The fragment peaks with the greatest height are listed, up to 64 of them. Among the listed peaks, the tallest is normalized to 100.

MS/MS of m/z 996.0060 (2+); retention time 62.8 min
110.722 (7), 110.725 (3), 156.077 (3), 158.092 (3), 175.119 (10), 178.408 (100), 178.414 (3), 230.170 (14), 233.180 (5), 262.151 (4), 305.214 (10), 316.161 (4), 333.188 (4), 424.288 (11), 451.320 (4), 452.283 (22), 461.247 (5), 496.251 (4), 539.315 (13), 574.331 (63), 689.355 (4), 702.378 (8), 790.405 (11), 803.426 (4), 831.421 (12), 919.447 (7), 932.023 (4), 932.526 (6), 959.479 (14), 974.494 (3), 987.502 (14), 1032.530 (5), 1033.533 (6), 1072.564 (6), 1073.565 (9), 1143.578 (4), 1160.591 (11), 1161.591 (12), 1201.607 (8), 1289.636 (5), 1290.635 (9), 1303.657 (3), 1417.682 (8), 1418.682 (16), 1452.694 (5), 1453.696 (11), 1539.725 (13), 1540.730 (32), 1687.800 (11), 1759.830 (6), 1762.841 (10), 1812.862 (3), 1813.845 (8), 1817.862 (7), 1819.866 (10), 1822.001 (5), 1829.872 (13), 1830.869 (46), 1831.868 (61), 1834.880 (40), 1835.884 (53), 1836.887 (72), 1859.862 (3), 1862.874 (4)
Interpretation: [+304.2071]-FSYEQLETDLQASR
Posterior probability: 0.99
Mods: a TMTpro tag on the N-terminus | Formula: C81[13C]7H136N20[15N]2O30 | Theoretical neutral mass: 1989.9968 Da | Matched intensity: 32% | Bond coverage: 13 of 13 | Organism: Homo sapiens | Precursor neutral mass: 1989.997 Da
Fragment ions:
y1-NH3: 158.09
y1: 175.12
y2: 262.15
intact tag: 305.21
y3-NH3: 316.16
y3: 333.19
a1: 424.29
b1: 452.28
y4: 461.25
b2: 539.32
y5: 574.33
y6: 689.36
b3: 702.38
y7: 790.41
a4: 803.43
b4: 831.42
y8: 919.45
b5: 959.48
y9: 1032.53
y9 isotope: 1033.53
b6: 1072.56
y10: 1160.59
y10 isotope: 1161.59
b7: 1201.61
y11: 1289.64
b9: 1417.68
y12: 1452.69
y13: 1539.73

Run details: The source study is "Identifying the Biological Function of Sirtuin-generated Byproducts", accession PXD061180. Biological source: Homo sapiens. The proteins were cleaved with trypsin. Fragmentation: HCD; instrument: Orbitrap Fusion Lumos.